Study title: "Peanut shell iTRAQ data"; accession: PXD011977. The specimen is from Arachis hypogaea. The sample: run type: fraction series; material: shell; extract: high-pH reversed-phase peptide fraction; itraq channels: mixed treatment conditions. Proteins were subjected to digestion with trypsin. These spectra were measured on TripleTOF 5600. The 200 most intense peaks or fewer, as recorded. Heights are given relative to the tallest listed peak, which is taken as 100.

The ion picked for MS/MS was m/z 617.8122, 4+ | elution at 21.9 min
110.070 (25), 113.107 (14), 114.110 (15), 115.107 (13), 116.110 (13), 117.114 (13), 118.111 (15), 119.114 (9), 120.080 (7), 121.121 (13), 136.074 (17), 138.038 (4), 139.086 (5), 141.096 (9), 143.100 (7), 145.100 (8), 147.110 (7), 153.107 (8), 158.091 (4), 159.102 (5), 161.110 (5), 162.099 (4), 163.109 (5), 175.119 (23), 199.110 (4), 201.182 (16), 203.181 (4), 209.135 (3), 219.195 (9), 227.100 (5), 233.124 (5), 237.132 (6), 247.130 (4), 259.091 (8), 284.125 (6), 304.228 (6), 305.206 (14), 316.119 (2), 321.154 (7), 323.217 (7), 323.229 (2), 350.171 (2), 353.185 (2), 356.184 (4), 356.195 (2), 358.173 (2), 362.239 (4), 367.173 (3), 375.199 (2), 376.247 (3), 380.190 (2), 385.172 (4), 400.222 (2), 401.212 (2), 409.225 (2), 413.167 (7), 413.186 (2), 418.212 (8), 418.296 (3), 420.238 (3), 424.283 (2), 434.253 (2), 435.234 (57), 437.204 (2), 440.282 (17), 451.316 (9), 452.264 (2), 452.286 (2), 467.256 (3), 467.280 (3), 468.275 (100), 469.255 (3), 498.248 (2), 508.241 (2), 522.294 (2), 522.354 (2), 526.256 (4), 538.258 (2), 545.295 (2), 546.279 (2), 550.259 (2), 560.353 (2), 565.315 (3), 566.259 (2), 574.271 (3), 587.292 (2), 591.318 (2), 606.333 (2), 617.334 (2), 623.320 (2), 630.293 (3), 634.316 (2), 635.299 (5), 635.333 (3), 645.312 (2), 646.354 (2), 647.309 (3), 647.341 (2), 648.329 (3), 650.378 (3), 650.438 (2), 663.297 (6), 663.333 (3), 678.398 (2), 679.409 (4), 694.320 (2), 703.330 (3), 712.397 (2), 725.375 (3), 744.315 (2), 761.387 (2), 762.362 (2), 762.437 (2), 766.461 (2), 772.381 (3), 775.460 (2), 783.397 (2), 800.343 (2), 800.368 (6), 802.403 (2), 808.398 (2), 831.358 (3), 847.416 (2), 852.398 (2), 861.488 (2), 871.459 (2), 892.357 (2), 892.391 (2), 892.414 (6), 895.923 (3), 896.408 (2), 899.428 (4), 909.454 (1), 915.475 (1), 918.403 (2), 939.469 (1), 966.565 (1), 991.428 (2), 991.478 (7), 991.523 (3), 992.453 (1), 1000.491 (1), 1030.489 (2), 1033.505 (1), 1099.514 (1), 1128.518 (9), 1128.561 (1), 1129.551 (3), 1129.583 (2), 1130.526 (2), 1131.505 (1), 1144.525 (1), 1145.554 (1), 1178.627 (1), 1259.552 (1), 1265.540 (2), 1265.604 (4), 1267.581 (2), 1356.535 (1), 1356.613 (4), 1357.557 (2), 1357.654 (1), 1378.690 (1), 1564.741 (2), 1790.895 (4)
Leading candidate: [+304.2054]-YPIPEGEIHHVMNPDPYR (very high)
PTMs: an iTRAQ 8-plex tag on the N-terminus
Precursor mass error: -2.6 ppm
Matched intensity: 52%
Bond coverage: 14 of 17
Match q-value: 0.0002
Residues whose order the peaks leave open: G6-E7, M12-N13, P16-Y17
Fragment ions: 175.119 y1+, 435.234 y3+, 550.259 y4+, 647.309 y5+, 892.391 y7+, 991.478 y8+, 1128.518 y9+, 1265.604 y10+, 1378.690 y11+, 1564.741 y13+, 895.923 y15++, 635.299 y16+++, 468.275 b1+, 678.398 b3+, 775.460 b4+, 158.091 y1-NH3+, 321.154 y2-NH3+, 418.212 y3-NH3+, 630.293 y5-NH3+, 744.315 y6-NH3+, 992.453 y17-NH3++, 440.282 a1+, 227.100 int(PE), 237.132 int(HV), 284.125 int(PEG), 380.190 int(EIH), 413.167 int(PEGE), 110.070 H immonium, 136.074 Y immonium, 113.107 reporter ion, 114.110 reporter ion, 115.107 reporter ion, 116.110 reporter ion, 117.114 reporter ion, 118.111 reporter ion, 119.114 reporter ion, 121.121 reporter ion